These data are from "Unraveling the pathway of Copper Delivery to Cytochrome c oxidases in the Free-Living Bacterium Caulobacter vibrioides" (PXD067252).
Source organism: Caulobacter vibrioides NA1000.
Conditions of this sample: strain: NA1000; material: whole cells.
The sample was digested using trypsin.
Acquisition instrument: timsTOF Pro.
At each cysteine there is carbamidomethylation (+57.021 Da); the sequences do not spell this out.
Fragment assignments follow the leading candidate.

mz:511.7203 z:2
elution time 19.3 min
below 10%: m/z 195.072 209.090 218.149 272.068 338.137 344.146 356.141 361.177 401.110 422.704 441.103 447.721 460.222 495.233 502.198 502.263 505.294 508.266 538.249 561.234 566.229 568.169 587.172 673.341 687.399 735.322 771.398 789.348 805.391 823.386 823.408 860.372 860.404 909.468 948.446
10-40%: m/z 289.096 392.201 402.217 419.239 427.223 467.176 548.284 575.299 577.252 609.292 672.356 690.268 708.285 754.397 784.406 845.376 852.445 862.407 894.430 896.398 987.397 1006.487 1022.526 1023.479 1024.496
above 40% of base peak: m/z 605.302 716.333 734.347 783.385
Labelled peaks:
| m/z | ion |
|---|---|
| 419.239 | y3 |
| 548.284 | y4 |
| 605.302 | y5 |
| 734.347 | y6 |
| 862.407 | y7 |
| 289.096 | b2 |
| 402.217 | y3-NH3 |
| 716.333 | y6-H2O |
| 845.376 | y7-NH3 |
| 422.704 | y7-H2O²⁺ |
| 272.068 | b2-NH3 |
| 401.110 | b3-NH3 |
| 587.172 | b5-NH3 |
Call: CQEGEFPR, confident, 99%
Modified residues: only the fixed ones; Chemical formula: C42H63N13O15S; Monoisotopic mass: 1021.4287 Da; Precursor mass error: -2.6 ppm; Share of listed intensity explained: 39%; Bonds covered: 5 of 7; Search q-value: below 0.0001; Protein match: Exodeoxyribonuclease III (CCNA_03821, A0A0H3CG43); Taxon: Caulobacter vibrioides; Precursor neutral mass: 1021.426 Da